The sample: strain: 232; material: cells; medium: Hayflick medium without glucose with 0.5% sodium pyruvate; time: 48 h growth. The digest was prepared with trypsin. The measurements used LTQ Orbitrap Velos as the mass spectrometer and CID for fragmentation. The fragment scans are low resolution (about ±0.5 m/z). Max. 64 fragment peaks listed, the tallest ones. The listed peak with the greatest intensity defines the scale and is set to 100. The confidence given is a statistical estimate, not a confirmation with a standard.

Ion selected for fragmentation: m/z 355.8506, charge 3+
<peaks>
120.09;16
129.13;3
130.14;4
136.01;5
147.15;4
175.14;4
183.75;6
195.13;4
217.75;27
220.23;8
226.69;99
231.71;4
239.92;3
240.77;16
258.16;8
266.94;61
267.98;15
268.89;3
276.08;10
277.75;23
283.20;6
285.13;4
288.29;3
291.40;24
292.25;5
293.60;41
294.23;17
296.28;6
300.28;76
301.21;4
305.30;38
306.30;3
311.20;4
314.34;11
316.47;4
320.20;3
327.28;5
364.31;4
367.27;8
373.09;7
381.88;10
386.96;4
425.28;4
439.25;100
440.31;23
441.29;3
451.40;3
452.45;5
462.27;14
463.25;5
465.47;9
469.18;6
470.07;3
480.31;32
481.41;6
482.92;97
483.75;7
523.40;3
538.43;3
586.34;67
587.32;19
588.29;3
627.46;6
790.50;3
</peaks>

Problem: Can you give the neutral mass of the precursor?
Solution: Applying (m/z − 1.00728) × 3 yields 1064.530 Da.

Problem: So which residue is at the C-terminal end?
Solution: Lysine (K)

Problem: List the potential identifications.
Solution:
1. TGHAIFYEK (high, 99%)

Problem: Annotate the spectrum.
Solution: 120.09 is Imm-F; 129.13 is y_1-H2O; 130.14 is y_1-NH3; 147.15 is y_1; 220.23 is y_3 2+; 240.77 is b_5 2+; 258.16 is y_2-H2O; 276.08 is y_2; 293.60 is y_4 2+; 296.28 is b_3; 305.30 is b_6-H2O 2+; 314.34 is b_6 2+; 367.27 is b_4; 439.25 is y_3; 440.31 is y_3 M+1; 462.27 is b_5-H2O; 463.25 is b_5-H2O M+1; 480.31 is b_5; 481.41 is b_5 M+1; 482.92 is y_8 2+; 586.34 is y_4; 587.32 is y_4 M+1; 627.46 is b_6; 790.50 is b_7

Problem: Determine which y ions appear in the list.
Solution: y1, y2, y3, y4 and y8.

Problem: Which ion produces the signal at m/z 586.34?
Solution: Peak m/z 586.34 -> y_4: the last 4 residues (FYEK), charge 1+.

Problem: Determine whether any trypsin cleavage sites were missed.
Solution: The peptide contains none.